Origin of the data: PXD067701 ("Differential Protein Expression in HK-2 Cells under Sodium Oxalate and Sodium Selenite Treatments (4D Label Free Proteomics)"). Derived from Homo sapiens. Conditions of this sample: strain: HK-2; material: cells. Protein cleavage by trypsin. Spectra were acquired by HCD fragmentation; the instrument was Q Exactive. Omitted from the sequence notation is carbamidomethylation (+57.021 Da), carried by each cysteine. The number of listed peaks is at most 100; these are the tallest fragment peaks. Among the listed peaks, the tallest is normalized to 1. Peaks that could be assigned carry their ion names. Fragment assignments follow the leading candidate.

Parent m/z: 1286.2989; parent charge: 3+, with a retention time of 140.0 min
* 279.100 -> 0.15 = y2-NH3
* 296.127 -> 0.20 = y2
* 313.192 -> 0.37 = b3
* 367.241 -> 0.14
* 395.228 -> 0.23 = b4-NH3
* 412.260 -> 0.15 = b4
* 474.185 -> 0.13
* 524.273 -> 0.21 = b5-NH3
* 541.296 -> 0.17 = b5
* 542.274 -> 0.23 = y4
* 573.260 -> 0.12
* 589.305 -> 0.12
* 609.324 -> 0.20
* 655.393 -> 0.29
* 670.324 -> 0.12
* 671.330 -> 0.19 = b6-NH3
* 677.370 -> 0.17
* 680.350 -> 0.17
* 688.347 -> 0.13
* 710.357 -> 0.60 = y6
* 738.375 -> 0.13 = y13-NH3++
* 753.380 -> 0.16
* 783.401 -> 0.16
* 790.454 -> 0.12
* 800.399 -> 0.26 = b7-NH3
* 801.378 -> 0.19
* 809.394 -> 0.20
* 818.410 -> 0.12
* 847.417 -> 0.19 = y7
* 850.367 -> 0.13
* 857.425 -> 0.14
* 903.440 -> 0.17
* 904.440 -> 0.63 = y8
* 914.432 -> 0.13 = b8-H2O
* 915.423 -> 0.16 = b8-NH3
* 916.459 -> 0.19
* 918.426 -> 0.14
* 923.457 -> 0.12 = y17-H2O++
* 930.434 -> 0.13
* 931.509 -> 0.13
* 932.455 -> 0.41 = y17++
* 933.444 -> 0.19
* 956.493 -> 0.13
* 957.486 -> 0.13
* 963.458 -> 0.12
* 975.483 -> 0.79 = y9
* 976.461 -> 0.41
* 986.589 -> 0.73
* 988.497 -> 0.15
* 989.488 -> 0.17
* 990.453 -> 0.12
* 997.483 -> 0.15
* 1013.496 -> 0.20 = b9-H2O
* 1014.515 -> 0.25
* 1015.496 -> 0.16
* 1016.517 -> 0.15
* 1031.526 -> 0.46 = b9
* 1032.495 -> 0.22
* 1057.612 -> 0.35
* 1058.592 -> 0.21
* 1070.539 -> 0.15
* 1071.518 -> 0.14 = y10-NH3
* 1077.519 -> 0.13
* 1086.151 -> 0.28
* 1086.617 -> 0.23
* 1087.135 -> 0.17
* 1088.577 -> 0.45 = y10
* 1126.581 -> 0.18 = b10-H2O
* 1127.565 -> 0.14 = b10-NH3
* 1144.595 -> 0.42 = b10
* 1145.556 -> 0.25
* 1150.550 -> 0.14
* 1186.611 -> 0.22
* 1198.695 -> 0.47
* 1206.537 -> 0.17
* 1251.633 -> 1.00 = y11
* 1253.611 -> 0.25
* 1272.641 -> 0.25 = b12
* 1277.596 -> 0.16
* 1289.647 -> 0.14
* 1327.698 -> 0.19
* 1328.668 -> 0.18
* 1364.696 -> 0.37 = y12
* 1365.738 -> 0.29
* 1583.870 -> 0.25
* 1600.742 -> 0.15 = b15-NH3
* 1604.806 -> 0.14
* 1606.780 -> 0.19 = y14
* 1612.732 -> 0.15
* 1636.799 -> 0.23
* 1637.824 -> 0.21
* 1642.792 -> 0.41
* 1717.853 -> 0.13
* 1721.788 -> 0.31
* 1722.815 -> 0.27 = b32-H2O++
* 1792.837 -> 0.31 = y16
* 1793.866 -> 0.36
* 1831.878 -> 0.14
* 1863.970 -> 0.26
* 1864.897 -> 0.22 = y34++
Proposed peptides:
1. QALVEFEDVLGACNAVNYAADNQIYIAGHPAFVNY 90%
Formula: C174H254N44O54S
Calculated mass: 3855.8203 Da
Matched intensity: 43%
Protein: Heterogeneous nuclear ribonucleoprotein L (HNRNPL, P14866)
Protein's organism: Homo sapiens